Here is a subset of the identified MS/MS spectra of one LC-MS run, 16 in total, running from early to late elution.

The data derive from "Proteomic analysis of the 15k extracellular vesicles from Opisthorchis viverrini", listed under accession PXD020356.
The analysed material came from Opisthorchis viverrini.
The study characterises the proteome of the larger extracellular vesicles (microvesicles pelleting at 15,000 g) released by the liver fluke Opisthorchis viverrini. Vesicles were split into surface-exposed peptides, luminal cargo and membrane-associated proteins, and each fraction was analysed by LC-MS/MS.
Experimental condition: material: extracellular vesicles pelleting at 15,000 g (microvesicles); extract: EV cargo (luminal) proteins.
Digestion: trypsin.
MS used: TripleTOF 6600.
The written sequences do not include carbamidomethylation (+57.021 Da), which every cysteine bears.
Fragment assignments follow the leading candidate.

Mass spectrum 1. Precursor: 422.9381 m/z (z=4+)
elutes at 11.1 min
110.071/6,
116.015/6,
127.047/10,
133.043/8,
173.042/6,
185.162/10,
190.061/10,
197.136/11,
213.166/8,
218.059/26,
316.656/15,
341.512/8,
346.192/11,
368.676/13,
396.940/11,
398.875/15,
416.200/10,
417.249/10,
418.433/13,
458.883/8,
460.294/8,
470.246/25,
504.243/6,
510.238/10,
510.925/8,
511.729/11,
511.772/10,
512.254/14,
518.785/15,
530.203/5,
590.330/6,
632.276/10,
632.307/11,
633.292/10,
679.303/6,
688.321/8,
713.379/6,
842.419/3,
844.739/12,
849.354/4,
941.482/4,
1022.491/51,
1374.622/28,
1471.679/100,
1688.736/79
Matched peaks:
110.071  H immonium
133.043  a1
190.061  a2
218.059  b2
368.676  y13 4+
416.200  y10 3+
418.433  prec-H2O 4+
458.883  y12 3+
510.238  y14 3+
530.203  b6
679.303  y12-NH3 2+
1022.491  y8
1374.622  y12
1471.679  y13
1688.736  prec
Proposed peptide: CGPGASHPSRPSYCR, good
Theoretical neutral mass: 1687.7307 Da | Source protein: N-acetyl-D-glucosamine kinase (T265_01266, A0A074ZZB6) | Location: 296-310

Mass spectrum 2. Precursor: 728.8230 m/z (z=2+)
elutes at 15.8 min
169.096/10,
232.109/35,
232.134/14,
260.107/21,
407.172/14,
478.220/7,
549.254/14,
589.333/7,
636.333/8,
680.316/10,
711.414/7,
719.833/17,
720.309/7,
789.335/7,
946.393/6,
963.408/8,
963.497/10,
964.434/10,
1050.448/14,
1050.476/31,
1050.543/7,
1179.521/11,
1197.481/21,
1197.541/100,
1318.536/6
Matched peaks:
232.109  a2
260.107  b2
407.172  b3
478.220  y4
549.254  y5
720.309  prec-NH3 2+
1050.476  y10
1179.521  y11-H2O
1197.541  y11
Proposed peptide: CVFSGTQQASDEK, good
Theoretical neutral mass: 1455.6300 Da

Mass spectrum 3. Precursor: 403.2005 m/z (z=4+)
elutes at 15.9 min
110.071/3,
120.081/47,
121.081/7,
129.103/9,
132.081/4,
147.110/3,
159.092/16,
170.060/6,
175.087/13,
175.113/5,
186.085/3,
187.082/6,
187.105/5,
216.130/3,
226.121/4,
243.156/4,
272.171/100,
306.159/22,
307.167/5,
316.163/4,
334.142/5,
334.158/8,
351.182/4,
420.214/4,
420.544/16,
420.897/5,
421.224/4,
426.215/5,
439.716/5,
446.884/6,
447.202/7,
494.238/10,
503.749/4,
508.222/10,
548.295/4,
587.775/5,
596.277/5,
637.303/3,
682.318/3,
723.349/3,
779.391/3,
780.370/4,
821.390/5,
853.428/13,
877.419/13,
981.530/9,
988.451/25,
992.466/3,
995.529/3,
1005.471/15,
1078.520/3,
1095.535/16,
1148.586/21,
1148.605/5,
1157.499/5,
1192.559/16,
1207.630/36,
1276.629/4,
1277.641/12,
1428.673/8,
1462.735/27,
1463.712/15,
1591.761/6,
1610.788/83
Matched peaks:
110.071  H immonium
120.081  F immonium
159.092  W immonium
272.171  y2
306.159  a2
334.158  b2
426.215  y12 3+
446.884  b12 3+
682.318  y6
723.349  y13-NH3 2+
779.391  y7
1148.586  y11
1276.629  y12
1462.735  y13
Proposed peptide: FWQGPSKPGTHDPR, good
Theoretical neutral mass: 1608.7797 Da

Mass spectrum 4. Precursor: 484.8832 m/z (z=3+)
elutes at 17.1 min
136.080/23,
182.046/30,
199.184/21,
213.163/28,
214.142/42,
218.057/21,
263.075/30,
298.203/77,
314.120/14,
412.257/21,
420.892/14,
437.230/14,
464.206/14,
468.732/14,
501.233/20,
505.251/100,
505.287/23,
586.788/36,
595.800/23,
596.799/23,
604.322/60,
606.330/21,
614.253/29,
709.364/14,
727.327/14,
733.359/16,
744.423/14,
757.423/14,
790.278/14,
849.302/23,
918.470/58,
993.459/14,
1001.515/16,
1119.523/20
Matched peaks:
263.075  b2
505.251  y4
586.788  y11-H2O 2+
595.800  y11 2+
604.322  y5
1119.523  y10
Proposed peptide: DM(+15.99)AGHTGYVGCLR, good
Theoretical neutral mass: 1451.6286 Da

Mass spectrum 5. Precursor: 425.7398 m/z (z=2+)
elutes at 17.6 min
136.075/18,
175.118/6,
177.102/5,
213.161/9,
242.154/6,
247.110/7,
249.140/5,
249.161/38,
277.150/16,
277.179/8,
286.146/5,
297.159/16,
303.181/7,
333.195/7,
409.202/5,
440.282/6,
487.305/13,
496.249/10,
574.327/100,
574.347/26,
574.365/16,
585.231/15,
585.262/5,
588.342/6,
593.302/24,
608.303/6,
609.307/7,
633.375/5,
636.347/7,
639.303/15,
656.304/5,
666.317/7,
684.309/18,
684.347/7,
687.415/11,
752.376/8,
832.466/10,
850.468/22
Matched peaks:
136.075  Y immonium
175.118  y1
249.161  a2
277.150  b2
286.146  y3-NH3
303.181  y3
487.305  y5
574.327  y6
687.415  y7
Proposed peptide: YISAIGAR, firm
Theoretical neutral mass: 849.4709 Da

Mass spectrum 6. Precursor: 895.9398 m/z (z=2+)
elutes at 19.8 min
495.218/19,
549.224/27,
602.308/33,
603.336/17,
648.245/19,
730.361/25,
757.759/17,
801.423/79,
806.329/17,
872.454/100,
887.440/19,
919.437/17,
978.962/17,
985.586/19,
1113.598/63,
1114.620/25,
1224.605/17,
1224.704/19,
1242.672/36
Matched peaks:
549.224  b6
801.423  y7
806.329  b8
872.454  y8
887.440  prec-NH3 2+
919.437  b9
1113.598  y10
Proposed peptide: TGAATM(+15.99)EQLAAQGEQLR, good
Theoretical neutral mass: 1789.8629 Da | Source protein: t-SNARE coiled-coil homology domain-containing protein (T265_06001, A0A074ZTZ7) | Location: 117-133

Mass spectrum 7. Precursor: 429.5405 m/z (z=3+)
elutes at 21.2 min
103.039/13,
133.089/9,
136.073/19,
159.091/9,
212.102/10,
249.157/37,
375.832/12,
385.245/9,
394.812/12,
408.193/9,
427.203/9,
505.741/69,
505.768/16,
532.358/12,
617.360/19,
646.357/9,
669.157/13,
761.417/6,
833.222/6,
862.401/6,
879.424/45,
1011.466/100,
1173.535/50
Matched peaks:
136.073  Y immonium
249.157  a2
408.193  b3
505.741  y8 2+
862.401  y7-NH3
879.424  y7
1173.535  y9
Proposed peptide: LYMGFRPSCR, good
Theoretical neutral mass: 1285.6060 Da | Source protein: Peptidase M60 domain-containing protein (X801_06948, A0A1S8WRW9) | Location: 234-243

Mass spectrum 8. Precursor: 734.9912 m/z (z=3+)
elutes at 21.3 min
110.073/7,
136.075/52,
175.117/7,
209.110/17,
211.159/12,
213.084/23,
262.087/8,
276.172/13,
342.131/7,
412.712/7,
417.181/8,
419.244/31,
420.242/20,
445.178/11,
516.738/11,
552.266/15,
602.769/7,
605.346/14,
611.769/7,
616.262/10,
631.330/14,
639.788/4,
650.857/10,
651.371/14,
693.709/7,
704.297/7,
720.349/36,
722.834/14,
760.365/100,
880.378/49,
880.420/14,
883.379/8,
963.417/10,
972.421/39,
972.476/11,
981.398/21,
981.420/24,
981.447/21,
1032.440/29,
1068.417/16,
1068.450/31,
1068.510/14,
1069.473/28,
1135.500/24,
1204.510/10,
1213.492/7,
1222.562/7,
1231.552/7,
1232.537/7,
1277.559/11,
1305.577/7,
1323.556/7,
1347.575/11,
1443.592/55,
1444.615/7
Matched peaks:
110.073  H immonium
136.075  Y immonium
175.117  y1
213.084  internal-PD
276.172  y2
419.244  b4
552.266  internal-PLPDE
602.769  b11-H2O 2+
611.769  b11 2+
616.262  y10 2+
631.330  b6
720.349  y6
760.365  b7
880.378  y7
963.417  y8-H2O
972.421  b9
981.420  y8
1068.450  y9
1135.500  b10
1204.510  b11-H2O
1213.492  y10-H2O
1222.562  b11
1305.577  b12-H2O
1323.556  b12
1443.592  y12
Proposed peptide: HAPLPDEPDYSTCDDTLTR, firm
Theoretical neutral mass: 2201.9535 Da

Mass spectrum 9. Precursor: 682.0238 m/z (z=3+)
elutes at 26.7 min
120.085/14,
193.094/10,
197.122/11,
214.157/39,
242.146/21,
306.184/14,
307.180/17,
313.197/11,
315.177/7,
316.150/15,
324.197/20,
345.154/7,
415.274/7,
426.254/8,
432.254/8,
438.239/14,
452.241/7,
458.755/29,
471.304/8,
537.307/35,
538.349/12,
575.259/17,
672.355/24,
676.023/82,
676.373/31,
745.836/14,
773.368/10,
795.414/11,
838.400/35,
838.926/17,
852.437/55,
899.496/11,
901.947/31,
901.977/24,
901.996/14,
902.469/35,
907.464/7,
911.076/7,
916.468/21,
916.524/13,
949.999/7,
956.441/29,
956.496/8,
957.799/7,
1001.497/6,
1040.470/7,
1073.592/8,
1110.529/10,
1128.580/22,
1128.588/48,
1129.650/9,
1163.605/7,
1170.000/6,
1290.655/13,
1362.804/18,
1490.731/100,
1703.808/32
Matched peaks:
214.157  a2
242.146  b2
324.197  b3-NH3
438.239  b4-NH3
458.755  y8 2+
537.307  b5-NH3
672.355  y12 2+
676.023  prec-H2O 3+
795.414  y14 2+
852.437  y15 2+
899.496  y8-NH3
901.977  y16 2+
916.524  y8
949.999  y17-NH3 2+
1128.580  b10
1128.588  y10
1490.731  y13
Proposed peptide: QLVNVFSQPDPNRPFSAK, good
Theoretical neutral mass: 2043.0538 Da | Source protein: ABC transporter, ATP-binding protein (T265_13344, A0A075A1W2) | Location: 35-52

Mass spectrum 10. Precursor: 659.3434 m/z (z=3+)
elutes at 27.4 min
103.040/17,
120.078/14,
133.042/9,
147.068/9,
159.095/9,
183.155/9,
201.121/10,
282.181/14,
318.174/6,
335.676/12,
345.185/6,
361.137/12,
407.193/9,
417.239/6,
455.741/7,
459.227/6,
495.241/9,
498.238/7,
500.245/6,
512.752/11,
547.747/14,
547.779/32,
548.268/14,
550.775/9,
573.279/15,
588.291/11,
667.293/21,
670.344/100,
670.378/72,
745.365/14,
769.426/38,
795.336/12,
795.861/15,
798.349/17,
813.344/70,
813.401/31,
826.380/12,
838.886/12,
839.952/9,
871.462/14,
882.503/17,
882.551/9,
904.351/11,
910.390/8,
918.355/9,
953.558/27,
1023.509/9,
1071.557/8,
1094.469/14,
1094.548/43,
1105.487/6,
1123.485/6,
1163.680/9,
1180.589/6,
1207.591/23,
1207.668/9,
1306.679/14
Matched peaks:
120.078  F immonium
282.181  internal-PLA
335.676  y6 2+
459.227  y4-NH3
667.293  b6-H2O
670.344  y6
769.426  y7
795.336  b7-H2O
813.344  b7
882.503  y8
910.390  b8
953.558  y9
1023.509  b9
1094.548  b10
1163.680  y11
1207.591  b11
1306.679  b12
Proposed peptide: HSPDFTQPLAIVPPTEAR, good
Theoretical neutral mass: 1975.0163 Da

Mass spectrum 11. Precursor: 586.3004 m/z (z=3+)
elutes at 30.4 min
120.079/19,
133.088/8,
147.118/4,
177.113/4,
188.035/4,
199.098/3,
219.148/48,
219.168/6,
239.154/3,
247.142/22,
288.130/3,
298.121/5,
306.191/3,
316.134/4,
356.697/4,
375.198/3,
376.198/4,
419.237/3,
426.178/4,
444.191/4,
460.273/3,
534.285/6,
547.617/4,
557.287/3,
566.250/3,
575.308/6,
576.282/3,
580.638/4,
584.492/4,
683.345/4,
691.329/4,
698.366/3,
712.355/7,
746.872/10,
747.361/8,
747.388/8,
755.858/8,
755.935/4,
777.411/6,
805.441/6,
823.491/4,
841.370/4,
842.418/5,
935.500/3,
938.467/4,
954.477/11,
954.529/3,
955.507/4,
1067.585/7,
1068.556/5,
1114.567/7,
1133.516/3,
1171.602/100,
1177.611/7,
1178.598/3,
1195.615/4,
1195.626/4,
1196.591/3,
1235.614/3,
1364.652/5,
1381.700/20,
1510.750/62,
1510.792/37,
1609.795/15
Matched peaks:
120.079  F immonium
219.148  a2
247.142  b2
460.273  y4
534.285  y9 2+
557.287  y5-H2O
575.308  y5
712.355  y6
746.872  y12-H2O 2+
747.361  y12-NH3 2+
954.477  y8
1067.585  y9
1177.611  y10-H2O
1178.598  y10-NH3
1195.626  y10
1364.652  y11-NH3
1381.700  y11
1510.750  y12
1609.795  y13
Proposed peptide: FVEWQLLEHDAIEK, firm
Theoretical neutral mass: 1755.8832 Da | Source protein: Proteasome subunit alpha type (T265_09064, A0A074Z6W2) | Location: 225-238

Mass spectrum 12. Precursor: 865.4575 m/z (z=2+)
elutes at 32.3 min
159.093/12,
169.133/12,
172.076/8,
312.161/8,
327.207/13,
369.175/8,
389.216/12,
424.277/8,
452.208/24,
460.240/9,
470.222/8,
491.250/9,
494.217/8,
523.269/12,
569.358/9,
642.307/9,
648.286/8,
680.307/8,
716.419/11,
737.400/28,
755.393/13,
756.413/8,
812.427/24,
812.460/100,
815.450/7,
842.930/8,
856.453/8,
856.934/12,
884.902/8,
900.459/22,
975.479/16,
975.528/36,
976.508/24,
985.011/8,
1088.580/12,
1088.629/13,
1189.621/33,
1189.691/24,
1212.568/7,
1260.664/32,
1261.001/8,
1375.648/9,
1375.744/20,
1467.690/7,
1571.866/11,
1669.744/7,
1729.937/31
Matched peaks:
369.175  internal-GPVD
389.216  y3
452.208  b5-H2O
470.222  b5
642.307  b7
755.393  b8
812.460  y8
856.453  prec-H2O 2+
856.934  prec-NH3 2+
900.459  b9-H2O
975.528  y9
1088.629  y10
1375.744  y13
1571.866  y15
Proposed peptide: TGPVDATLYPLAAAVDR, good
Theoretical neutral mass: 1728.9046 Da

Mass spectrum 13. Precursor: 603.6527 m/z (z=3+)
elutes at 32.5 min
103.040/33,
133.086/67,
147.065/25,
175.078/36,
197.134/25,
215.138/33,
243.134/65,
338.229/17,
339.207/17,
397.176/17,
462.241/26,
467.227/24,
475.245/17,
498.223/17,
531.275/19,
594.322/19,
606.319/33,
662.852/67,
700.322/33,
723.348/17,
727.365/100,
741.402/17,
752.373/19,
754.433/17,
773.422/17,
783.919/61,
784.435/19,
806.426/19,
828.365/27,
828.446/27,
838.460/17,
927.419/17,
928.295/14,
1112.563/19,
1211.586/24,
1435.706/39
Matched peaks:
215.138  a2
243.134  b2
462.241  y3
606.319  y10 2+
662.852  y11 2+
727.365  y12 2+
783.919  y13 2+
1112.563  y9
1435.706  y12-H2O
Proposed peptide: ELIELVNAVQTHWEK, good
Theoretical neutral mass: 1807.9468 Da

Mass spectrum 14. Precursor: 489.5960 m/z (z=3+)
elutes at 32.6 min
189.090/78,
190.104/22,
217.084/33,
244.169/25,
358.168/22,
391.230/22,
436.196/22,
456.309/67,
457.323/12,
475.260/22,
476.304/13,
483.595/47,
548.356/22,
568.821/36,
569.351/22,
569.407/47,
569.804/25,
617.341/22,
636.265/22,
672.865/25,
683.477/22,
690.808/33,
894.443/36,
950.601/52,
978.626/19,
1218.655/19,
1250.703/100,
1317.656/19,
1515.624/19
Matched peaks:
189.090  a2
217.084  b2
244.169  y2
483.595  prec-H2O 3+
569.407  y5
617.341  y10-NH3 2+
636.265  b5-H2O
950.601  y8
1250.703  y10
Proposed peptide: DTNWHMLIVLPK, good
Theoretical neutral mass: 1465.7752 Da | Source protein: Serine proteinase inhibitor (X801_08648, A0A1S8WM75) | Location: 59-70

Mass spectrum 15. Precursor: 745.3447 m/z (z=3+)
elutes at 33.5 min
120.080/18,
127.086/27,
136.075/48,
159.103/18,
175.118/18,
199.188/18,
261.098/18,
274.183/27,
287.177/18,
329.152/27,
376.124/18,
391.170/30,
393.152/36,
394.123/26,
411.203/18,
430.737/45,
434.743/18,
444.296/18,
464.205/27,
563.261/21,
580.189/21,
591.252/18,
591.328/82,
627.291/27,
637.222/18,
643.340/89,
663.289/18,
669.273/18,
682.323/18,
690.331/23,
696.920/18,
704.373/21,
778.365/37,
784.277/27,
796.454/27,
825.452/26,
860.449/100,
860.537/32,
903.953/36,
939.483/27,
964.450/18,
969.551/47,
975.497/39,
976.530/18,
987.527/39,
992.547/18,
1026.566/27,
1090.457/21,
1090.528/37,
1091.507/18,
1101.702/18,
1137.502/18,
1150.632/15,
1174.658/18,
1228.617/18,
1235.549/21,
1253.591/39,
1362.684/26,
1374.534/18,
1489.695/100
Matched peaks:
120.080  F immonium
136.075  Y immonium
175.118  y1
274.183  y2
394.123  internal-YDD
430.737  y8 2+
444.296  y4
591.328  y5
627.291  y11 2+
860.449  y8
975.497  y9
1090.528  y10
1235.549  y11-H2O
1253.591  y11
Proposed peptide: YNDVVFGWYDDPTAM(+15.99)AVVR, good
Theoretical neutral mass: 2233.0150 Da | Source protein: Peptidase M60 domain-containing protein (X801_06948, A0A1S8WRW9) | Location: 194-212

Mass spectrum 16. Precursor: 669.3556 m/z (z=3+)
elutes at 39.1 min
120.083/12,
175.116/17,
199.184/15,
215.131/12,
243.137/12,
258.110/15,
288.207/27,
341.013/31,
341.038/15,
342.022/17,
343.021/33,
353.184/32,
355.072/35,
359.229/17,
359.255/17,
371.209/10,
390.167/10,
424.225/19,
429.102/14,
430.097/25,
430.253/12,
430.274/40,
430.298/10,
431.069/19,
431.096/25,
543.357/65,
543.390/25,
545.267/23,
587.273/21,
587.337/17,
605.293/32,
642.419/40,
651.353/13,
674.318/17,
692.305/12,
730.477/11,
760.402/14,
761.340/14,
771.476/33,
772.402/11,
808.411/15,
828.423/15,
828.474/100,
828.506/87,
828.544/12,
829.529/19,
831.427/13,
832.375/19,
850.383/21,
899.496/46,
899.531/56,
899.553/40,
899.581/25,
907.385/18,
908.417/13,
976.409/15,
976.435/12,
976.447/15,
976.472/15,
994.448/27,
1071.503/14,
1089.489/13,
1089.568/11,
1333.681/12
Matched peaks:
175.116  y1
243.137  b2
258.110  internal-AGE
288.207  y2
353.184  b3-H2O
424.225  b4-H2O
430.274  y4
543.357  y5
587.273  b5-H2O
605.293  b5
642.419  y6
674.318  b6-H2O
761.340  b7-H2O
771.476  y7
828.506  y8
832.375  b8-H2O
850.383  b8
899.531  y9
976.435  b10-H2O
994.448  b10
Proposed peptide: ELQAYSSAGSIAGEVLAAIR, firm
Theoretical neutral mass: 2005.0480 Da